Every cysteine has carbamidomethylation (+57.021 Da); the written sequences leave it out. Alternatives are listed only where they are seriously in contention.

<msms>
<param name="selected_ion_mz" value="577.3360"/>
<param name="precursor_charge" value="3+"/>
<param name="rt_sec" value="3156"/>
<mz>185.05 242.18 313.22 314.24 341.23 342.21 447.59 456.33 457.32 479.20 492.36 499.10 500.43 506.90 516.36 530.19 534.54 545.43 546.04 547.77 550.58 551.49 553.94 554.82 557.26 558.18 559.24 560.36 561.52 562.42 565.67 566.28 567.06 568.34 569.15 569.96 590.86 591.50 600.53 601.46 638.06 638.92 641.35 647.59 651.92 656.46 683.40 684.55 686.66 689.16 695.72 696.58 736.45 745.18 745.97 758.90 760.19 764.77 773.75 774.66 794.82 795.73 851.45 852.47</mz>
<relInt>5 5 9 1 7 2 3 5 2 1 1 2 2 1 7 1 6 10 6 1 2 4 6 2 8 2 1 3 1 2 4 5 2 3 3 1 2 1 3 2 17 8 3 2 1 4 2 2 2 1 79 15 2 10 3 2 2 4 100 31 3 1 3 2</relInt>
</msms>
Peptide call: ALGVDGQPVHGVALQLR, secure, 99%
Modified residues: none | Chemical formula: C76H128N24O22 | Error: +13.1 ppm | Share of listed intensity explained: 58% | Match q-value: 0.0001 | Measured neutral mass: 1728.986 Da | Order not fixed by the main ion series: A1-L2, G6-Q7, P8-R17
What each peak is: 185.05 = b2, 242.18 = b3, 313.22 = a4, 341.23 = b4, 456.33 = b5, 457.32 = b5 isotope, 545.43 = y10++, 638.06 = y12++, 641.35 = b7, 695.72 = y13++, 745.18 = y14++, 773.75 = y15++

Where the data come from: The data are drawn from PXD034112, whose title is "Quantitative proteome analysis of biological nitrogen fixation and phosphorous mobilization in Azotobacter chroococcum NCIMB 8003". Experimental condition: organism: Azotobacter chroococcum; strain: NCIMB 8003; material: cells. The protease here was trypsin. Tandem mass spectra were obtained on Orbitrap Fusion by means of CID fragmentation. MS2 resolution: low (0.5 m/z tolerance).